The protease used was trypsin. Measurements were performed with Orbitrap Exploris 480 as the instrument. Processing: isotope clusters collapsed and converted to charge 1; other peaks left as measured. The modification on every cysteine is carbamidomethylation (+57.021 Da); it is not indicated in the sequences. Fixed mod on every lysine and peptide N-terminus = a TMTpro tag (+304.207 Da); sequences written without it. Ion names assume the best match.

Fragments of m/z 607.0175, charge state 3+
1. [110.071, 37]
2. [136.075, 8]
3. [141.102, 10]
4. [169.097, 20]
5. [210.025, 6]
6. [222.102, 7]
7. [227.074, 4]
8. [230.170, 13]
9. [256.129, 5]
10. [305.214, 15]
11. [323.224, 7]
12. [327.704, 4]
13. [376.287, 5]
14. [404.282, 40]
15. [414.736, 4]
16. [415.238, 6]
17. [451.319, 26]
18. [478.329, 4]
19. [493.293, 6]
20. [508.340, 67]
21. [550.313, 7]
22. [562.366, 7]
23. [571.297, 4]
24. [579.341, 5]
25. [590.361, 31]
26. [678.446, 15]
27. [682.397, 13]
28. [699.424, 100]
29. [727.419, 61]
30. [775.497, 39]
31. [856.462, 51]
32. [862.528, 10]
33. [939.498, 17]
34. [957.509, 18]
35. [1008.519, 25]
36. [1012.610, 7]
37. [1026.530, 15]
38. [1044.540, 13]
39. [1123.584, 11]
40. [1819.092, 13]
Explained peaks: 699.424 = a3, 508.340 = y2, 727.419 = b3, 856.462 = b4, 404.282 = b1, 775.497 = y5, 110.071 = Imm-H, 590.361 = b2, 451.319 = y1, 169.097 = int PA, 957.509 = b5, 939.498 = b5-H2O, 1026.530 = b6-H2O, 305.214 = tag ion, 678.446 = y4, 1044.540 = b6, 1123.584 = b7-H2O, 141.102 = int PA-CO, 862.528 = y6, 562.366 = a2, 256.129 = int SPA, 376.287 = a1, 571.297 = b7++
Call: VWHETSPAVGK
Confidence: 99%
Mods: only the fixed ones; Elemental formula: C71[13C]14H133N17[15N]4O22; Explained intensity: 81%; Cleavages seen: 9 of 10; Measured neutral mass: 1818.031 Da; Stretches of unproven order: A8-V9